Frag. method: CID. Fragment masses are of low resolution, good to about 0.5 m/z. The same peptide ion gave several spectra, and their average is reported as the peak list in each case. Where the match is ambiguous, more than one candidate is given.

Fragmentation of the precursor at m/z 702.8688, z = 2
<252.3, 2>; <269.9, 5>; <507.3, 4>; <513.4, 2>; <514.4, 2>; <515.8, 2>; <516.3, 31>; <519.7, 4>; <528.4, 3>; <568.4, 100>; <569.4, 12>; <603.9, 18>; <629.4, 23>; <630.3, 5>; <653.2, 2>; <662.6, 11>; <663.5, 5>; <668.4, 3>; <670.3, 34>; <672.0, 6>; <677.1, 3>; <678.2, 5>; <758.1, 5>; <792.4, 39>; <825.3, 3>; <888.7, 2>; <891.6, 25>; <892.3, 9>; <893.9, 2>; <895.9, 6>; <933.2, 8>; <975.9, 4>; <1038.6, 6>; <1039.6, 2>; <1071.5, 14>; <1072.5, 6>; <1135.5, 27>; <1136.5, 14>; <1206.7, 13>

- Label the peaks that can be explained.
  516.3 [y(5)] | 629.4 [y(6) +I] | 792.4 [y(7) +Y] | 891.6 [y(8) +V] | 1038.6 [y(9) +M(+15.99)] | 519.7 [y(9)^2+] | 1135.5 [y(10) +P] | 568.4 [y(10)^2+] | 1206.7 [y(11) +A] | 603.9 [y(11)^2+] | 252.3 [b(3)-H2O] | 630.3 [y(6) iso1] | 1039.6 [y(9) iso1] | 1136.5 [y(10) iso1]

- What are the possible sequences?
  1. TPAPM(+15.99)VYIGNLGR 99%

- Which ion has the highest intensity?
  The peak at m/z 568.4 comes from y(10)^2+, that is, the last 10 residues (PMVYIGNLGR), charge 2+.

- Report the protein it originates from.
  Putative gluconeogenesis factor (ybhK, P75767), residues 213 to 225.

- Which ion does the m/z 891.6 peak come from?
  The ion at m/z 891.6 is y(8), corresponding to the last 8 residues (VYIGNLGR), charge 1+.